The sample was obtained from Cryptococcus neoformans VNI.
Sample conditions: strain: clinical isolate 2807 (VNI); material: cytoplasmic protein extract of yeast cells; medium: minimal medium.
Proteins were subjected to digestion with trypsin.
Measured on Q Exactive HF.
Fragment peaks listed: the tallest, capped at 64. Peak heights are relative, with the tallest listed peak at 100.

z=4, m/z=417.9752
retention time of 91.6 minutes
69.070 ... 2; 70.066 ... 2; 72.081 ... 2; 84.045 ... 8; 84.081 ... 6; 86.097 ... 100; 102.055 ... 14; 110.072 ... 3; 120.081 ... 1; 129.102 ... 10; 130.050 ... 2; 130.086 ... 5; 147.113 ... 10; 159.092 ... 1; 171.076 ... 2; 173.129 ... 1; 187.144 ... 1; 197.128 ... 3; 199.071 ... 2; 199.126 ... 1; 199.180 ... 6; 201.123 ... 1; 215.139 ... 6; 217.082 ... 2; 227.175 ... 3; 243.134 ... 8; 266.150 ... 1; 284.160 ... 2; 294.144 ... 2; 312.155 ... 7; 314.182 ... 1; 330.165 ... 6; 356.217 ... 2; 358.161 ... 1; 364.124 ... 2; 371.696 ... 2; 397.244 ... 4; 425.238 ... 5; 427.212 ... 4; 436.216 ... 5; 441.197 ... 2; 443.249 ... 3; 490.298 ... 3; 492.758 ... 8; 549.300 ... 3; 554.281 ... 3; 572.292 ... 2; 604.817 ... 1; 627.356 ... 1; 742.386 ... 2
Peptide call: ESIIELLEDHASGKK - high, 99%
Modified residues: none
Formula: C72H121N19O26
Precursor mass error: -0.8 ppm
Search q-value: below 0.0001
Protein's organism: Cryptococcus neoformans
Measured neutral mass: 1667.872 Da
Residues whose order the peaks leave open: E1-S2, A11-K14
Assignments: 147.11 (y1 +K) | 490.30 (y5) | 627.36 (y6 +H) | 314.18 (y6(2+)) | 742.39 (y7 +D) | 371.70 (y7(2+)) | 436.22 (y8(2+) +E) | 492.76 (y9(2+) +L) | 549.30 (y10(2+) +L) | 217.08 (b2 +ES) | 330.17 (b3 +I) | 443.25 (b4 +I) | 572.29 (b5 +E) | 129.10 (y1-H2O) | 130.09 (y1-NH3) | 427.21 (y8-H2O(2+)) | 604.82 (y11-H2O(2+)) | 199.07 (b2-H2O) | 312.16 (b3-H2O) | 425.24 (b4-H2O) | 554.28 (b5-H2O) | 102.06 (a1) | 173.13 (int. SI-CO) | 199.18 (int. II-CO) | 201.12 (int. SI) | 215.14 (int. IE-CO) | 227.18 (int. II) | 243.13 (int. IE) | 356.22 (int. IIE) | 358.16 (int. LED) | 84.05 (Imm-E-H2O) | 84.08 (Imm-K-NH3) | 86.10 (Imm-L/I) | 110.07 (Imm-H)